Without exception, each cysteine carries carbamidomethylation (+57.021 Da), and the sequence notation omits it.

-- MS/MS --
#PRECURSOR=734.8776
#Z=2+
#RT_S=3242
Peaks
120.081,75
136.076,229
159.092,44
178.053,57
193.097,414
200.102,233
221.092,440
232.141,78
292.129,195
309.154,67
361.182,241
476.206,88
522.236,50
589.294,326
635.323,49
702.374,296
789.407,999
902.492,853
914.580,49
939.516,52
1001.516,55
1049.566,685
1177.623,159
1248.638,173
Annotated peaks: y2+ +GR (232.14); y3+ +E (361.18); y4+ +D (476.21); y5+ +L (589.29); y6+ +I (702.37); y7+ +S (789.41); y8+ +L (902.49); y9+ +F (1049.57); y10+ +Q (1177.62); y11+ +A (1248.64); b2+ +GY (221.09); b3+ +A (292.13); a2+ (193.10); internal AQ (200.10); Imm-F (120.08); Imm-Y (136.08)
Peptide call: GYAQFLSILDEGR
Certainty: 99%
Not ruled out: none
PTMs: none
Formula: C66H101N17O21
Calculated monoisotopic mass: 1467.7358 Da
Mass error: +3.3 ppm
Backbone bonds with an ion: 10 of 12
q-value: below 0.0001
From protein: Acyl-CoA dehydrogenase (RAM_40710, A0A9R0P5G8)
Residues: 235-247
Measured neutral mass: 1467.741 Da

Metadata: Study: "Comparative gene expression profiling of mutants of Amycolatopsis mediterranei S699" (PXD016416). Taxon: Amycolatopsis mediterranei S699. Enzyme: trypsin. The mass spectrometer used for acquisition was Q Exactive.